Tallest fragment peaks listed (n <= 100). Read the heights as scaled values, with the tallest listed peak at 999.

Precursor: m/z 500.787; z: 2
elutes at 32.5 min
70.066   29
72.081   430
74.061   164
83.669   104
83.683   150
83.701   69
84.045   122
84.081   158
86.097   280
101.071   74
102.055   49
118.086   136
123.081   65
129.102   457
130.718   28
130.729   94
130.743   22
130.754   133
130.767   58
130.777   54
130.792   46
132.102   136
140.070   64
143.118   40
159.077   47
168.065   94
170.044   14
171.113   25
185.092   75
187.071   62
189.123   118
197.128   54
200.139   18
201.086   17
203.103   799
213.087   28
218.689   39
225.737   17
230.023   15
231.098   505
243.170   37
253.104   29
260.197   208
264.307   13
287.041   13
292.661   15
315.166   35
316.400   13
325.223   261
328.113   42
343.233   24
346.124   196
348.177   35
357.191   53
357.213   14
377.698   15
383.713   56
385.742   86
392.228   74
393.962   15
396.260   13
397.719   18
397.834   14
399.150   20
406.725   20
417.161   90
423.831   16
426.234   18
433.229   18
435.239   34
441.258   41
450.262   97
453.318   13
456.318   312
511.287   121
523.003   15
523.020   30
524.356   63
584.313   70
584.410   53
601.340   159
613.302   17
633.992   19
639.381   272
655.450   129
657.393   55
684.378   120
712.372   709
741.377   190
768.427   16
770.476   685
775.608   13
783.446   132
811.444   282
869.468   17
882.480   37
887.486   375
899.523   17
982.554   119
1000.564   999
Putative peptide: TEDAKPVKI
Match confidence: almost certain
Lower-ranked matches: none
PTMs: none
Intensity explained: 56%
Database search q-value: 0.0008
From protein: STAGA complex 65 subunit gamma (SUPT7L, O94864)
Organism: Homo sapiens
Order not shown by the fragments: P6-V7
Peak assignments:
70.07 immonium P
72.08 immonium V
74.06 a1
84.05 immonium E-18
84.08 immonium K-17
86.10 immonium L/I
102.06 immonium E
132.10 y1
159.08 int(DA-28)
187.07 int(DA)
197.13 int(PV)
200.14 int(AK)
203.10 a2
213.09 b2-18
231.10 b2
243.17 y2-17
260.20 y2
315.17 int(DAK)
325.22 int(KPV)
328.11 b3-18
346.12 b3
385.74 y7^2
396.26 int(AKPV)
399.15 b4-18
417.16 b4
426.23 b8-18^2
435.24 b8^2
441.26 y8-18^2
450.26 y8^2
453.32 int(KPVK)
456.32 y4
584.41 y5
655.45 y6
741.38 b7
770.48 y7
869.47 b8
899.52 y8
1000.56 p

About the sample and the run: The origin of the sample is Homo sapiens. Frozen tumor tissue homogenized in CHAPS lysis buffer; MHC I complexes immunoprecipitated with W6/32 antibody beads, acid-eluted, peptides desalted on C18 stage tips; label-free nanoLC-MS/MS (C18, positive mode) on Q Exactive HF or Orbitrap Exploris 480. Sample details: material: lung tumor tissue; clinical group: non-small cell lung carcinoma; extract: MHC class I immunoprecipitation (W6/32), eluted peptides. Prep note: protease digestion skipped.